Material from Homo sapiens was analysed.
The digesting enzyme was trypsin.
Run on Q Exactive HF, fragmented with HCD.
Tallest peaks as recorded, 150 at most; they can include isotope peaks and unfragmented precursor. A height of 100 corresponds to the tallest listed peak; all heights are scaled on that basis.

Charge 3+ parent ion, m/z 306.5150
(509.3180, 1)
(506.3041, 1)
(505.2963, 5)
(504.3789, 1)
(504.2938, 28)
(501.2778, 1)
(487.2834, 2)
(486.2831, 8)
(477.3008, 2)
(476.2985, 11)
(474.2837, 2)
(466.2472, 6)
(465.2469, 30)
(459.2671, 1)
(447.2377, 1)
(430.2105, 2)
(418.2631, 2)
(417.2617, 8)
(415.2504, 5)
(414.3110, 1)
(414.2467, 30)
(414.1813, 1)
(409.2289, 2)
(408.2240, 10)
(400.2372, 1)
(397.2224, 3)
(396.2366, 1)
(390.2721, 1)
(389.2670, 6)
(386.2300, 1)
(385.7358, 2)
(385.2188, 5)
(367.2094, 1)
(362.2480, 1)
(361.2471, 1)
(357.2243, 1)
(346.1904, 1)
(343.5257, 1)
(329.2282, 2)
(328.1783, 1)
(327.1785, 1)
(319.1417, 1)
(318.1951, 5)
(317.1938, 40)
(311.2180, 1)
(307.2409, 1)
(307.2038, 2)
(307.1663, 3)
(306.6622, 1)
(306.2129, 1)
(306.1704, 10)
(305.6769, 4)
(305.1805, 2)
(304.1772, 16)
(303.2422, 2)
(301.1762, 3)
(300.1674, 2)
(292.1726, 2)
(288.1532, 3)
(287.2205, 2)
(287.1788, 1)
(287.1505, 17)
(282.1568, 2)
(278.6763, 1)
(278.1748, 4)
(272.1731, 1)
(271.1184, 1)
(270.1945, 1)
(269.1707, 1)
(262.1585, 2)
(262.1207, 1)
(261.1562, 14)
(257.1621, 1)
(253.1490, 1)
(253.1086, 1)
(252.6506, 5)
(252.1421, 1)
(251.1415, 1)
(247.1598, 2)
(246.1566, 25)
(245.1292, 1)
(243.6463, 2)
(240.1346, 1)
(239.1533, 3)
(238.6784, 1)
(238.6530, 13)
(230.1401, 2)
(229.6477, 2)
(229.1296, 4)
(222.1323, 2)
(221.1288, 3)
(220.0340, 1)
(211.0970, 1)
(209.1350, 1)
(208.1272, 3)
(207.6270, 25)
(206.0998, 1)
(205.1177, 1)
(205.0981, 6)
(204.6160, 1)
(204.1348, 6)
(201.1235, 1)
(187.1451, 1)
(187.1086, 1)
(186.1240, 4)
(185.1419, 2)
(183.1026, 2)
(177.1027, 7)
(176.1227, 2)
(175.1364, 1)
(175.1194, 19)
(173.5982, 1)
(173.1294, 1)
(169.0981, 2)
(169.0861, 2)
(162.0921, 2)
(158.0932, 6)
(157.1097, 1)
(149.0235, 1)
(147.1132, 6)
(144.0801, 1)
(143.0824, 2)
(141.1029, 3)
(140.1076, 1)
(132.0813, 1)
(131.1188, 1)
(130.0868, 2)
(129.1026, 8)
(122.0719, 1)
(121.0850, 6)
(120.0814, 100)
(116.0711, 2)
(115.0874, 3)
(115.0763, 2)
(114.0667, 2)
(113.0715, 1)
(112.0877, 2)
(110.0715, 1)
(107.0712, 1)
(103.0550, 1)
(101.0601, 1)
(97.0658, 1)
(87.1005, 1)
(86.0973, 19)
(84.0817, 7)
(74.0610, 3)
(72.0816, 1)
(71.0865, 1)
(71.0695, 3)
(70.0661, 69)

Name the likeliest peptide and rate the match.
FRLSPAAR
Confidence in the match: 0.99

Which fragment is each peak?
70.0661 → P immonium
71.0695 → P immonium iso1
86.0973 → L/I immonium
87.1005 → L/I immonium iso1
112.0877 → R-NH3 immonium
115.0874 → internal AA-CO
120.0814 → F immonium
121.0850 → F immonium iso1
141.1029 → internal PA-CO
143.0824 → internal AA
144.0801 → b2-NH3^2+
157.1097 → y1-H2O
158.0932 → y1-NH3
169.0981 → internal PA
173.1294 → internal LS-CO
175.1194 → y1
176.1227 → y1 iso1
201.1235 → internal LS
207.6270 → y4^2+
208.1272 → y4^2+ iso1
209.1350 → b3^2+
229.1296 → y2-NH3
240.1346 → internal PAA
243.6463 → b4-H2O^2+
246.1566 → y2
247.1598 → y2 iso1
251.1415 → y5^2+
252.6506 → b4^2+
270.1945 → internal RL
287.1505 → b2-NH3
288.1532 → b2-NH3 iso1
292.1726 → b5-H2O^2+
300.1674 → y3-NH3
301.1762 → b5^2+
304.1772 → b2
305.1805 → b2 iso1
317.1938 → y3
318.1951 → y3 iso1
328.1783 → b6-NH3^2+
357.2243 → internal RLS
385.7358 → y7^2+
389.2670 → a3
390.2721 → a3 iso1
396.2366 → y4-H2O
397.2224 → y4-NH3
400.2372 → b3-NH3
414.2467 → y4
415.2504 → y4 iso1
417.2617 → b3
418.2631 → b3 iso1
459.2671 → parent^2+
476.2985 → a4
477.3008 → a4 iso1
486.2831 → b4-H2O
487.2834 → b4-H2O iso1
501.2778 → y5
504.2938 → b4
505.2963 → b4 iso1
506.3041 → b4 iso2

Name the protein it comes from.
Pyruvate dehydrogenase protein X component, mitochondrial (PDHX, O00330), residues 182 to 189.

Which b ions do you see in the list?
b2, b3, b4 and b5.

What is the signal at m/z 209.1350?
m/z 209.1350 is labelled b3^2+, which refers to the first 3 residues (FRL), charge 2+.